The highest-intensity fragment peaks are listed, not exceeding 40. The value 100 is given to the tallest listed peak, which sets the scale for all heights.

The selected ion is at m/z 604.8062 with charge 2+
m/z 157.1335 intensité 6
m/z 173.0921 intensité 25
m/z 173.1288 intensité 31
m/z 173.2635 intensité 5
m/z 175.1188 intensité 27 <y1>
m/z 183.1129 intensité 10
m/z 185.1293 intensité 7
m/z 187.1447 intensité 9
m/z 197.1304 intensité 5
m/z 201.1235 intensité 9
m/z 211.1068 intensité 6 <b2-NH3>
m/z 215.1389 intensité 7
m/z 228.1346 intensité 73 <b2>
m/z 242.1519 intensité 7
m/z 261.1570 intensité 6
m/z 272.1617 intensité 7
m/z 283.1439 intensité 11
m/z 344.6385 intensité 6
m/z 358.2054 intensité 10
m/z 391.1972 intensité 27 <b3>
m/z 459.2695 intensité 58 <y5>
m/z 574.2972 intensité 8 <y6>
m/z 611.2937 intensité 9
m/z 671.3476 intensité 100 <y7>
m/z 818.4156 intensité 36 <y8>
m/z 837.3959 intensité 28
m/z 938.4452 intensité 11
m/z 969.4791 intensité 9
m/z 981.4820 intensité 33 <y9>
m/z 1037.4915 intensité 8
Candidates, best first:
* LNYFPDGGVAR: 0.50
* INYFPDGGVAR: 0.50
The sequence fits with Ile and with Leu.
Observed mass: 1207.598 Da

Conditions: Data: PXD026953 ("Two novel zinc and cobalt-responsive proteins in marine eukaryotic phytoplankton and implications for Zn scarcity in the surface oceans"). Sample details: organism: Thalassiosira pseudonana; strain: CCMP1335; material: whole cells; treatment: cobalt added (no zinc); time: log phase; medium: EDTA-buffered trace metal seawater medium. Protein cleavage by trypsin. Analysis was carried out on Q Exactive.